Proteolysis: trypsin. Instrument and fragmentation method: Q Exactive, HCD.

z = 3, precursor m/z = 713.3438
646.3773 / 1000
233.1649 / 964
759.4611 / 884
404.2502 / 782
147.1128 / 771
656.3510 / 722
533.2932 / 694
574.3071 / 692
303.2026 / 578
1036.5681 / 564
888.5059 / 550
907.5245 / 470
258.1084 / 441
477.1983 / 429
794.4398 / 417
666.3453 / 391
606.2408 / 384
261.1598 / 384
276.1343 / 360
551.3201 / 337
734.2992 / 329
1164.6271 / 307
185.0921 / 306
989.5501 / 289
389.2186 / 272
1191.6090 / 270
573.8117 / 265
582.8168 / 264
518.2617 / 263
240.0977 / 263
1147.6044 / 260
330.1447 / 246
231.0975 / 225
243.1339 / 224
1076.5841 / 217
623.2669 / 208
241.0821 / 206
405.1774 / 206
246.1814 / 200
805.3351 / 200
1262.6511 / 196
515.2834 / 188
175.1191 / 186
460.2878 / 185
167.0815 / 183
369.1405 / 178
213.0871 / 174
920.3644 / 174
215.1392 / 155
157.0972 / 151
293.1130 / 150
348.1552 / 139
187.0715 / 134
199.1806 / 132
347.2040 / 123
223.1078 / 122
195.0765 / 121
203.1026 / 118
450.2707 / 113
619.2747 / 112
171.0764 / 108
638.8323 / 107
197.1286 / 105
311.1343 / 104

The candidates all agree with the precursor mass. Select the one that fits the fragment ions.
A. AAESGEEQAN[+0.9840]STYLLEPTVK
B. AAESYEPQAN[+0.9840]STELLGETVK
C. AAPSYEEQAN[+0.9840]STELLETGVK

AAPSYEEQAN[+0.9840]STELLETGVK (C). b and y ions that find a matching peak: 2 for A, 10 for B and 13 for C.

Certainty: confident, 98%
Assigned peaks:
- 147.1128: y1
- 246.1814: y2
- 303.2026: y3
- 330.1447: int. PSY-18
- 348.1552: int. PSY
- 404.2502: y4
- 477.1983: int. PSYE
- 515.2834: y5-18
- 533.2932: y5
- 606.2408: int. PSYEE
- 619.2747: b6
- 646.3773: y6
- 734.2992: int. PSYEEQ
- 759.4611: y7
- 888.5059: y8
- 989.5501: y9
- 1076.5841: y10
- 1191.6090: y11
- 1262.6511: y12